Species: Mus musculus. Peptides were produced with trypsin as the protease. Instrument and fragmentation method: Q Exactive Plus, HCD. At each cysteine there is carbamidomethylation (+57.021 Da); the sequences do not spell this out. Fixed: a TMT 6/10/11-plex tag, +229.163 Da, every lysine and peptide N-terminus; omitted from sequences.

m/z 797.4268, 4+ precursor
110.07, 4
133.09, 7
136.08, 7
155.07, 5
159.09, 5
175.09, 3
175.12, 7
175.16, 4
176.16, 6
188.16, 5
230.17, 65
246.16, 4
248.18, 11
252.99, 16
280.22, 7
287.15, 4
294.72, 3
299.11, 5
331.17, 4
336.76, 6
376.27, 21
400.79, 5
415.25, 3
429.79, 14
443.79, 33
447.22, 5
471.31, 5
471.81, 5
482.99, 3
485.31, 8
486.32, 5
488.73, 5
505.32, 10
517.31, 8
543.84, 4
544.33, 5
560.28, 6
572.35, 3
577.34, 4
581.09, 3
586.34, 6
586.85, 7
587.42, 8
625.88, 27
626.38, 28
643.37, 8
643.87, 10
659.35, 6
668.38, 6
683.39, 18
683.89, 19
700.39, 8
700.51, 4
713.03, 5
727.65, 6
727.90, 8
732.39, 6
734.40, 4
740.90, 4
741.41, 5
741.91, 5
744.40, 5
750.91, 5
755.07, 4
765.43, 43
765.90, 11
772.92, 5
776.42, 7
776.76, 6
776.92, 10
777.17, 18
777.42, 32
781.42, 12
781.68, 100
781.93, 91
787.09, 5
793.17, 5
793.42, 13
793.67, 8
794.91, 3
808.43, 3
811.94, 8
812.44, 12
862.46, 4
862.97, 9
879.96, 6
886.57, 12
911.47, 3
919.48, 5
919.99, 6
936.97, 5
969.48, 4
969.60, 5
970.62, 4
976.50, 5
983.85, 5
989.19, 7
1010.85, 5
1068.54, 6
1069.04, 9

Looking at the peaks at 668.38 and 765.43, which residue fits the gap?
The spacing of 97.05 matches proline (P), whose residue mass is 97.05.

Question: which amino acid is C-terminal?
Lysine, symbol K.

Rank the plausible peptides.
- KLGEM[+15.9949]W[+15.9949]NNTAADDKQPYEK (prob. 90%)

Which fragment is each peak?
376.27 -> y1, 505.32 -> y2, 668.38 -> y3, 765.43 -> y4, 625.88 -> y6++, 683.39 -> y7++, 740.90 -> y8++, 776.42 -> y9++, 811.94 -> y10++, 862.46 -> y11++, 919.48 -> y12++, 976.50 -> y13++, 587.42 -> b1, 700.51 -> b2, 886.57 -> b4, 443.79 -> b4++, 517.31 -> b5++, 732.39 -> b8++, 1068.54 -> y14-H2O++, 1069.04 -> y14-NH3++, 969.60 -> b5-CH4SO, 781.42 -> precursor-CH4SO++++, 793.17 -> precursor-NH3++++, 136.08 -> imm(Y), 159.09 -> imm(W), 230.17 -> tag ion, 626.38 -> y6++ M+1, 683.89 -> y7++ M+1, 741.41 -> y8++ M+1, 776.92 -> y9++ M+1, 793.42 -> precursor-NH3++++ M+1, 793.67 -> precursor-NH3++++ M+2, 812.44 -> y10++ M+1, 919.99 -> y12++ M+1

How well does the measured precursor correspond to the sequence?
Error in ppm: -1.8 (calculated m/z 797.4282).

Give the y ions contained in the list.
y1, y2, y3, y4, y6, y7, y8, y9, y10, y11, y12 and y13.

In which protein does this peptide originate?
High mobility group protein B1 (Hmgb1, P63158), residues 128 to 146.

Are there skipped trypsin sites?
The missed-cleavage count is 2, with no cut after K1 and K14.